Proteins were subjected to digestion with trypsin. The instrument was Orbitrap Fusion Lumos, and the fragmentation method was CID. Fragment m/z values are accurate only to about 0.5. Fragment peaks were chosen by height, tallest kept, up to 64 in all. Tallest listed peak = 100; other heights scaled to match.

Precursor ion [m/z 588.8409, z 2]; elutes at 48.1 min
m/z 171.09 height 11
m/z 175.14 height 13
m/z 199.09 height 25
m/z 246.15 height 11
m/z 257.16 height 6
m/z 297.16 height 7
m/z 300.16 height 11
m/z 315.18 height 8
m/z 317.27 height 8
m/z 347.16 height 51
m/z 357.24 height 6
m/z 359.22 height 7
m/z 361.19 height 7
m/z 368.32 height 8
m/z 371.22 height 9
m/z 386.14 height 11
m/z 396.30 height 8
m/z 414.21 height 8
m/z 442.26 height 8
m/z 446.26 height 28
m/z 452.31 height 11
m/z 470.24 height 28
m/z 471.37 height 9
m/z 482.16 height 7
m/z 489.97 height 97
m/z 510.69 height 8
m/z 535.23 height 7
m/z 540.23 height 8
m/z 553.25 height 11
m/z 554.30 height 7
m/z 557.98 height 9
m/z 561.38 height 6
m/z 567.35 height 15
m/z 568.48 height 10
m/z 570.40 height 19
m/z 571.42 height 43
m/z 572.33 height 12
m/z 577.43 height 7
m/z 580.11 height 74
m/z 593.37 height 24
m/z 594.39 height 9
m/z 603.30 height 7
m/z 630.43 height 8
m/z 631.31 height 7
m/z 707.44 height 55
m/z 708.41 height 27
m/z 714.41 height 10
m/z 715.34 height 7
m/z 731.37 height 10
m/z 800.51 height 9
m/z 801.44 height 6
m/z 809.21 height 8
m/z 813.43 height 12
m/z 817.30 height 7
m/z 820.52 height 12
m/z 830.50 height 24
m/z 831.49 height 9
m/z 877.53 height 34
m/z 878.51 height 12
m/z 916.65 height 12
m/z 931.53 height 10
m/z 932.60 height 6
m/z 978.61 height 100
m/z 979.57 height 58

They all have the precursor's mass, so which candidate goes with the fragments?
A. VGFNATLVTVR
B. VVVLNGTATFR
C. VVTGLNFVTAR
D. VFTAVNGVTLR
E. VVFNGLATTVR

VVTGLNFVTAR, labeled C. Matched b and y ion counts: 2 for A, 4 for B, 18 for C, 1 for D and 7 for E.

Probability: 99%
Interpreted peaks: 171.09 (a2), 175.14 (y1), 199.09 (b2), 246.15 (y2), 297.16 (y5²⁺), 300.16 (b3), 347.16 (y3), 357.24 (b4), 446.26 (y4), 452.31 (b5-H2O), 470.24 (b5), 471.37 (b5 isotope), 489.97 (y9²⁺), 567.35 (b6-NH3), 580.11 (parent-H2O²⁺), 593.37 (y5), 594.39 (y5 isotope), 707.44 (y6), 708.41 (y6 isotope), 714.41 (b7-NH3), 731.37 (b7), 813.43 (b8-NH3), 820.52 (y7), 830.50 (b8), 831.49 (b8 isotope), 877.53 (y8), 878.51 (y8 isotope), 931.53 (b9), 932.60 (b9 isotope), 978.61 (y9), 979.57 (y9 isotope)